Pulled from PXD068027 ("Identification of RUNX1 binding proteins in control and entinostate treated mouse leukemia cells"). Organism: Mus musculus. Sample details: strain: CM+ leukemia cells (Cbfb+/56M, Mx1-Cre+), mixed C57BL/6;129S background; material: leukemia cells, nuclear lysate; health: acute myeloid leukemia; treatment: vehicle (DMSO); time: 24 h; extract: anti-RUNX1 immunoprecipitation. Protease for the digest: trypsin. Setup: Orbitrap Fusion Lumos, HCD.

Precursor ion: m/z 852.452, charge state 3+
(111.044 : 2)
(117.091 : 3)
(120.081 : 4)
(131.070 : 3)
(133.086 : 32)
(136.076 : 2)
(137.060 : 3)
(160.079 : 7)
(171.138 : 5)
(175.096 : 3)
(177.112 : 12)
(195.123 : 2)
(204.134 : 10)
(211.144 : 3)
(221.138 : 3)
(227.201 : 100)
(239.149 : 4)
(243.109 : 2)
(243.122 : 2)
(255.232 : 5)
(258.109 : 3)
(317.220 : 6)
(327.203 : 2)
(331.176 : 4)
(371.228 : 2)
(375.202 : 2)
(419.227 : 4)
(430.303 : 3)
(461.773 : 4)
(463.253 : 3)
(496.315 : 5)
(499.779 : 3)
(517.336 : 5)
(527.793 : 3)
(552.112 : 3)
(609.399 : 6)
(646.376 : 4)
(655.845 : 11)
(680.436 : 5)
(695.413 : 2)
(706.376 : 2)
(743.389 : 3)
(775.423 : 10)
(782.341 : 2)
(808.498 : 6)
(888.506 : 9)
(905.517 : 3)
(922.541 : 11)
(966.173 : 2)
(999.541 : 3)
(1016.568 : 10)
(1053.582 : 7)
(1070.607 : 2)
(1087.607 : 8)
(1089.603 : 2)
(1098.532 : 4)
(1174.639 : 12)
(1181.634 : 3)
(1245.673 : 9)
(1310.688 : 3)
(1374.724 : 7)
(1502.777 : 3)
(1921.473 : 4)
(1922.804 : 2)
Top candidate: LPLTALAQNMQEASAQLEESLLGK (very high, 99%)
Intensity explained: 37% | Bonds covered: 19 of 23 | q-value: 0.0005 | Organism: Mus musculus | Residues the ladder does not order: L1-P2, L3-A5, G23-K24
Labelled peaks: 204.134: y2, 211.144: b2, 317.220: y3, 371.228: SLLG internal, 430.303: y4, 496.315: b5, 499.779: y9-H2O++, 517.336: y5, 609.399: b6, 646.376: y6, 680.436: b7, 775.423: y7, 808.498: b8, 888.506: y8, 905.517: b9-NH3, 922.541: b9, 999.541: y9-NH3, 1016.568: y9, 1053.582: b10, 1087.607: y10, 1174.639: y11, 1181.634: b11, 1245.673: y12, 1310.688: b12, 1374.724: y13, 1502.777: y14